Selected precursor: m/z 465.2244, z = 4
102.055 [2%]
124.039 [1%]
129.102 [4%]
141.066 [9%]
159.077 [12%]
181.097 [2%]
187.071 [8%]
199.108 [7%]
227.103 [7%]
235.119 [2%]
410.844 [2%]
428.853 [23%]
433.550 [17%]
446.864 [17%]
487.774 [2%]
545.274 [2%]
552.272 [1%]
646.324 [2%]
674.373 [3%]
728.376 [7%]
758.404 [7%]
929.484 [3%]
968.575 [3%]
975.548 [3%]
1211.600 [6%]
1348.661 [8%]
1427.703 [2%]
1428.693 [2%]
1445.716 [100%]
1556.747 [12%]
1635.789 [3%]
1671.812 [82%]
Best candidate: GEPEPHY[Phospho]AQVNKRPR (probable)
Formula: C77H121N26O26P; Error: +0.1 ppm; Bonds covered: 5 of 14; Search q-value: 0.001; Protein match: Tight junction protein ZO-1-like (A0A913X555); Protein positions: 150-164; Protein's organism: Exaiptasia diaphana
Assignments:
102.055 [2%] Imm-E
124.039 [1%] unassigned
129.102 [4%] unassigned
141.066 [9%] unassigned
159.077 [12%] a2
181.097 [2%] unassigned
187.071 [8%] b2
199.108 [7%] internal EP-CO
227.103 [7%] internal EP
235.119 [2%] internal PH
410.844 [2%] unassigned
428.853 [23%] unassigned
433.550 [17%] unassigned
446.864 [17%] unassigned
487.774 [2%] unassigned
545.274 [2%] unassigned
552.272 [1%] unassigned
646.324 [2%] unassigned
674.373 [3%] unassigned
728.376 [7%] unassigned
758.404 [7%] unassigned
929.484 [3%] unassigned
968.575 [3%] y8
975.548 [3%] unassigned
1211.600 [6%] y9
1348.661 [8%] y10
1427.703 [2%] unassigned
1428.693 [2%] y11-NH3
1445.716 [100%] y11
1556.747 [12%] y12-H2O
1635.789 [3%] unassigned
1671.812 [82%] y13

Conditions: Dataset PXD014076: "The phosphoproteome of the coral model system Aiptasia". Organism: Exaiptasia diaphana. Sample details: material: whole anemones; extract: TiO2 phosphopeptide enrichment after high pH fractionation. The digest was prepared with trypsin. These are deconvoluted peaks, so an ion of higher charge, the precursor included, can appear at its 1+ m/z.